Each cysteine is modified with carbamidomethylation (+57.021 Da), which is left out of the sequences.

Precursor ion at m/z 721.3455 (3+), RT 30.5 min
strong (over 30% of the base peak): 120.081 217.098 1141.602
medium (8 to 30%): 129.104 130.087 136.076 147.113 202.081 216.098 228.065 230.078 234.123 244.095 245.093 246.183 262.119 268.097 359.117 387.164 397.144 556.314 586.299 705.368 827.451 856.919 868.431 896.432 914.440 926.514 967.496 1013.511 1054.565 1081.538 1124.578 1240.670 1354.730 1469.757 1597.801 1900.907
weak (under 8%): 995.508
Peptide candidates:
1. FNSTNEDNVSQVRDFYVK, 0.99
Modifications: none; Formula: C94H140N26O33; Theoretical neutral mass: 2161.0076 Da; Explained intensity: 69%; Bonds covered: 12 of 17; Species: Oryctolagus cuniculus; Neutral mass: 2161.015 Da; Order not fixed by the main ion series: F1-N2, S3-T4, N5-E6, R13-D14, F15-Y16
Assigned peaks: 120.08: imm(F), 129.10: y1-18, 130.09: y1-17, 136.08: imm(Y), 147.11: y1, 202.08: NS internal, 216.10: TN internal, 230.08: DN internal, 234.12: a2, 244.10: NE internal, 245.09: b2-17, 246.18: y2, 262.12: b2, 556.31: y4, 827.45: y6, 856.92: y14(2+), 926.51: y7, 1054.57: y8, 1124.58: y9-17, 1141.60: y9, 1240.67: y10, 1354.73: y11, 1469.76: y12, 1900.91: y16

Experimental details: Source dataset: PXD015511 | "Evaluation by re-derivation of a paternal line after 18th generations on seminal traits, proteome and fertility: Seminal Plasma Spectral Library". Species of origin: Oryctolagus cuniculus. Digestion protease: trypsin. The experiment used TripleTOF 5600 as its mass spectrometer.